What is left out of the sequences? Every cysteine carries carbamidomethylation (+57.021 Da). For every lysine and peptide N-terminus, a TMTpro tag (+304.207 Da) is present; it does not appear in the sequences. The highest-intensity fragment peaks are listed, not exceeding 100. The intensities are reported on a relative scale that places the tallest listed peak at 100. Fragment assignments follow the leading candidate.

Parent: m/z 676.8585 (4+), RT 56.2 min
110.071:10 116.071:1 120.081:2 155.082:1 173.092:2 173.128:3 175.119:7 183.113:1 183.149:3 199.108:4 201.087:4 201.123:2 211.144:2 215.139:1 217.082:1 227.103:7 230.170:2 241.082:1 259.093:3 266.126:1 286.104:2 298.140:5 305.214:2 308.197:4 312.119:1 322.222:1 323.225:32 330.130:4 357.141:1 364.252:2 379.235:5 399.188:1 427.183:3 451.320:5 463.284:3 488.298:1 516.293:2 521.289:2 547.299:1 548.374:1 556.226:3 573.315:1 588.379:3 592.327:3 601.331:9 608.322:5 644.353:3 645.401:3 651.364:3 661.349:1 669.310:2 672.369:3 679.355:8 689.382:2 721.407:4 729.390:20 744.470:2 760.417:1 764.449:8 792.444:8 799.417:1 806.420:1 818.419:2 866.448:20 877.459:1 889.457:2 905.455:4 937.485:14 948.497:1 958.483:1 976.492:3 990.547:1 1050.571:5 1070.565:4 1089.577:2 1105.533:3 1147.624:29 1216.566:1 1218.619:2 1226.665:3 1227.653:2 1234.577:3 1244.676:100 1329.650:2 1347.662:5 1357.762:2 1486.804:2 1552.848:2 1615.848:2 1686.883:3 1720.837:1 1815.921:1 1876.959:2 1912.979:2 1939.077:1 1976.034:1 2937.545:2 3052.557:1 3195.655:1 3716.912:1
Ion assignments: 175.119 = y1, 601.331 = y5, 672.369 = y6, 729.390 = y7, 866.448 = y8, 937.485 = y9, 1050.571 = y10, 1147.624 = y11, 1244.676 = y12, 1357.762 = y13, 1486.804 = y14, 1615.848 = y15, 1686.883 = y16, 1815.921 = y17, 1912.979 = y18, 721.407 = b4, 792.444 = b5, 1089.577 = b8, 1218.619 = b9, 1347.662 = b10, 1976.034 = b16, 1226.665 = y12-H2O, 1227.653 = y12-NH3, 799.417 = y15-H2O++, 1329.650 = b10-H2O, 764.449 = a5, 173.092 = int(EA-CO), 183.149 = int(LP-CO), 199.108 = int(PE-CO), 201.087 = int(EA), 211.144 = int(LP), 215.139 = int(IT), 217.082 = int(SE), 227.103 = int(PE), 241.082 = int(EE-H2O), 259.093 = int(EE), 266.126 = int(AHG), 298.140 = int(APE), 308.197 = int(LPP), 312.119 = int(EAE-H2O), 330.130 = int(EAE), 379.235 = int(PPIA), 427.183 = int(PEAE), 516.293 = int(PPIAH), 547.299 = int(PIAHGA), 556.226 = int(PEAEE), 573.315 = int(PPIAHG), 669.310 = int(PEAEEL), 110.071 = imm(H), 305.214 = tag ion
Best hit: ISESAPEAEELPPIAHGAPITDR
Assignment confidence: 99%
PTMs: only the fixed ones | Chemical formula: C112[13C]7H191N29[15N]2O40 | Cleavages seen: 16 of 22 | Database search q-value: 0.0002 | Observed mass: 2703.405 Da | Stretches of unproven order: I1-S4, P19-D22

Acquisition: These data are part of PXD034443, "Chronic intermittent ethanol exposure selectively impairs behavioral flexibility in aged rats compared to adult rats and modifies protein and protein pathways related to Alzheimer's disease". Sample: Rattus norvegicus. Experimental condition: material: hippocampus; time: young adult (8 weeks old at start); tmt mix: ethanol gavage and water gavage rats; fraction: 11. Digestion of the proteins employed trypsin. Recorded on Q Exactive HF.